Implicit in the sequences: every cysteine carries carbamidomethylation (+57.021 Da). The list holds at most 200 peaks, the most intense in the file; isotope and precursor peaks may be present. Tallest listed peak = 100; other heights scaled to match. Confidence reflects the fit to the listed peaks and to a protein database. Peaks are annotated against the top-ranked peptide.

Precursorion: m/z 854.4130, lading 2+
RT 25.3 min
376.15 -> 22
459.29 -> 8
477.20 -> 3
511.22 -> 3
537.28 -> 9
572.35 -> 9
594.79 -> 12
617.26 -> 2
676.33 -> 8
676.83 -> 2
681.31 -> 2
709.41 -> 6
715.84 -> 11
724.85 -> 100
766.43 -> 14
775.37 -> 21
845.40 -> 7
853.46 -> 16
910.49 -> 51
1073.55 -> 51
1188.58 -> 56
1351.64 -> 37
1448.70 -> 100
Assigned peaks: 376.15: int(PYD), 477.20: int(TPYD), 537.28: y10^2, 572.35: y5, 594.79: y11^2, 617.26: b6-H2O, 676.33: y12^2, 676.83: y12^2 isotope, 709.41: y6, 715.84: y13-H2O^2, 724.85: y13^2, 766.43: y7, 775.37: y14^2, 845.40: parent-H2O^2, 910.49: y9, 1073.55: y10, 1188.58: y11, 1351.64: y12, 1448.70: y13
Suggested sequence: SATPYDYGSGHLNLGR, probability 0.99
Calculated mass: 1706.8012 Da
Precursor mass error: +6.0 ppm
Explained intensity: 95%
Bond coverage: 9 of 15
Source protein: Subtilisin-like protease SBT1.6 (SBT1.6, O49607)
Protein's organism: Arabidopsis thaliana
Neutral mass: 1706.811 Da
Order not fixed by the main ion series: S1-A2, G8-S9, L12-R16

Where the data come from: Organism: Arabidopsis thaliana. Conditions of this sample: material: rosette leaf, StrepTactin affinity eluate. The protease here was trypsin. For these measurements the instrument was Q Exactive.